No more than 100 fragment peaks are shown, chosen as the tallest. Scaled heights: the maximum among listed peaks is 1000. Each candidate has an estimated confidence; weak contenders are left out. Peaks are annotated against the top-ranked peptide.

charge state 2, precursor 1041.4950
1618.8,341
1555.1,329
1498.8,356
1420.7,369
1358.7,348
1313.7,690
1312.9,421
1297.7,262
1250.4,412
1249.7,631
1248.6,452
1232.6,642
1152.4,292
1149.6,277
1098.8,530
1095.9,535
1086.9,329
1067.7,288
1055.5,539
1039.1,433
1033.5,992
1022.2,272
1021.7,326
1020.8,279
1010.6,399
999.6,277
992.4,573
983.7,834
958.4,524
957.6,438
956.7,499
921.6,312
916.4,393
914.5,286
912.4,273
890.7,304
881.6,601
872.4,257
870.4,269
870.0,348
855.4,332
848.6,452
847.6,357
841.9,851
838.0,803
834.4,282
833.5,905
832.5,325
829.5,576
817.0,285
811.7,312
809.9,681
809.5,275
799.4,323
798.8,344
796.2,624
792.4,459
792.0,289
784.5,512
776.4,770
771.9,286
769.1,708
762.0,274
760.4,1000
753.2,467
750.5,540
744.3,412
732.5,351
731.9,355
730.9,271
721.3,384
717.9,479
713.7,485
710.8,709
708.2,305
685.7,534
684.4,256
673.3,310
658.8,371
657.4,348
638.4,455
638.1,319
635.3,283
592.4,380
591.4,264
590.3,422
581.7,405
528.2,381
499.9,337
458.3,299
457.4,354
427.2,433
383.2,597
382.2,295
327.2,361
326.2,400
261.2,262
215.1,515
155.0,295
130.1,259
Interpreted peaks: y1-17 = 130.1, a2 = 215.1, y2 = 261.2, b3-18 = 326.2, b4-18 = 383.2, y5 = 592.4, y7 = 848.6, y16(2+) = 870.0, y10 = 1149.6
Peptide matches:
1) ELTGPSGQYEGDKQAM[Oxidation]INK, probability 90%
Theoretical neutral mass: 2080.9735 Da
Intensity explained: 8%
Bond coverage: 5 of 18
Species: Trichodesmium erythraeum
Measured neutral mass: 2080.975 Da
Residues whose order the peaks leave open: E1-T3, G4-Y9, E10-D12, K13-Q14, A15-I17, N18-K19

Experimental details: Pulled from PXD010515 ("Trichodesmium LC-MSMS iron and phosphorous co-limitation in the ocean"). The analysed material came from Trichodesmium erythraeum IMS101. Sample details: strain: IMS101. The sample was digested using trypsin. Acquired on Orbitrap Fusion. MS2 resolution: low (0.5 m/z tolerance).